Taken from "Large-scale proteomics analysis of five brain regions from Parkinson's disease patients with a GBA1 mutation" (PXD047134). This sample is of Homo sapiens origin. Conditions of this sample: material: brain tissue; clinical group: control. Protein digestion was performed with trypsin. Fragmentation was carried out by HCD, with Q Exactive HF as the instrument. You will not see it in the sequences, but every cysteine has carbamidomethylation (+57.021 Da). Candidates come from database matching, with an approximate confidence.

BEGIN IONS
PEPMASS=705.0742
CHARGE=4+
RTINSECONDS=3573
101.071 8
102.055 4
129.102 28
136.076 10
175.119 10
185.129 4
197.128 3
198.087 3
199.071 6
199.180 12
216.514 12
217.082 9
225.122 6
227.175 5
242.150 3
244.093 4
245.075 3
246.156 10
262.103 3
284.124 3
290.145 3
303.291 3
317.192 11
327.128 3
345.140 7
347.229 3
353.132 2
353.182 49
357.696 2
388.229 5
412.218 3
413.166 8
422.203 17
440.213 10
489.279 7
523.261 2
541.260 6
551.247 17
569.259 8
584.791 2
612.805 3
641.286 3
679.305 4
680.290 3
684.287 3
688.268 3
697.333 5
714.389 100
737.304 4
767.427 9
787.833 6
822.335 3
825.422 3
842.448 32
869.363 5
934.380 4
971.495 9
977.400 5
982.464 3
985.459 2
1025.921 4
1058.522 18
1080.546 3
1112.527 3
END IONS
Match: LLKPGEEPSEYTDEEDTKDHNKQD (prob. 90%)
Mods: none
Molecular formula: C118H181N31O49
Calculated monoisotopic mass: 2816.2624 Da
Precursor error: +1.9 ppm
Share of listed intensity explained: 17%
Protein: Membrane-associated progesterone receptor component 2 (PGRMC2, O15173)
Residues: 200-223
Order taken from the database: K3-E7, S9-E10, D13-D16, T17-K22, Q23-D24
Peak labels: Imm-Q (101.071), Imm-E (102.055), Imm-Y (136.076), a2 (199.180), b2 (227.175), y2-H2O (244.093), y2-NH3 (245.075), y2 (262.103), y17 3+ (684.287), y12 2+ (737.304), b7 (767.427), y13 2+ (787.833), y14 2+ (869.363), y16 2+ (977.400), y8 (985.459), y17 2+ (1025.921), b10 (1080.546)